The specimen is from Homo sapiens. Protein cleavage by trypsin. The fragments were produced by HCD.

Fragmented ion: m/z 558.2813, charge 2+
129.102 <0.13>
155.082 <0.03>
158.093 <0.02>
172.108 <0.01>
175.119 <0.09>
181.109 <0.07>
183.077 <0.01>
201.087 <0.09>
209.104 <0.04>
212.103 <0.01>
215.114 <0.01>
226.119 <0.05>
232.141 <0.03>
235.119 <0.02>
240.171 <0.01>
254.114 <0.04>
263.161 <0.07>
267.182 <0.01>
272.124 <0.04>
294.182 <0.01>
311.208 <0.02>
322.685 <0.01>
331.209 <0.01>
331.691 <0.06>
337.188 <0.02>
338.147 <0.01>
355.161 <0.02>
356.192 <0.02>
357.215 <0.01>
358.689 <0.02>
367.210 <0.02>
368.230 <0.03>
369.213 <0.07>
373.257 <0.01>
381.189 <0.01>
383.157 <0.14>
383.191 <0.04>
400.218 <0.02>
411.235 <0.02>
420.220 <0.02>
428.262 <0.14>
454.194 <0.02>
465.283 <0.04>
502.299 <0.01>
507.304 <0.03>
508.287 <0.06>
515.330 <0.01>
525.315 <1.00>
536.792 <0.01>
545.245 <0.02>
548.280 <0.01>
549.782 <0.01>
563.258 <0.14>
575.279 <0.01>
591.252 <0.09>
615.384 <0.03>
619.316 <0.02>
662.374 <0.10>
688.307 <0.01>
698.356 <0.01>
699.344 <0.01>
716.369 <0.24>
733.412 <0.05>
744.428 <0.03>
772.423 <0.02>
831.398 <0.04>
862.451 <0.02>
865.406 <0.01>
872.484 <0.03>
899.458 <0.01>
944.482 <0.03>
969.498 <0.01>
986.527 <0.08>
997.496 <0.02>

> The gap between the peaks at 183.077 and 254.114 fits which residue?
Difference 71.037, in line with alanine (A) (residue mass 71.037).

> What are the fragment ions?
y(5) at 525.32 | y(4) at 428.26 | a(6) at 563.26 | b(4) at 383.16 | y(6) at 662.37 | int AE at 201.09 | y(1) at 175.12 | b(6) at 591.25 | y(5)++ at 263.16 | int AH-CO at 181.11 | y(6)++ at 331.69 | y(5)-NH3 at 508.29 | y(7) at 733.41 | a(3) at 226.12 | int AH at 209.10 | b(3) at 254.11 | int AAE at 272.12 | y(2) at 232.14 | a(2) at 155.08 | int HP at 235.12 | b(5) at 454.19 | y(4)-NH3 at 411.24 | a(4) at 355.16 | y(1)-NH3 at 158.09 | y(7)++ at 367.21 | y(8) at 862.45 | b(7) at 688.31 | int PPV at 294.18 | y(2)-NH3 at 215.11 | b(2) at 183.08 | y(3) at 331.21 | int EAH at 338.15

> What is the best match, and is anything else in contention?
[Gln->pyro-Glu]-QAAEAHPPVGR (prob. 0.99)

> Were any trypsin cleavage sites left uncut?
None.

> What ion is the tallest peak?
m/z 525.315 is labelled y(5), which refers to the last 5 residues (PPVGR), charge 1+.

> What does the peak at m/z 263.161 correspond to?
The signal at m/z 263.161 corresponds to y(5)++, namely the last 5 residues (PPVGR), charge 2+.

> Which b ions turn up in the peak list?
b2, b3, b4, b5, b6 and b7.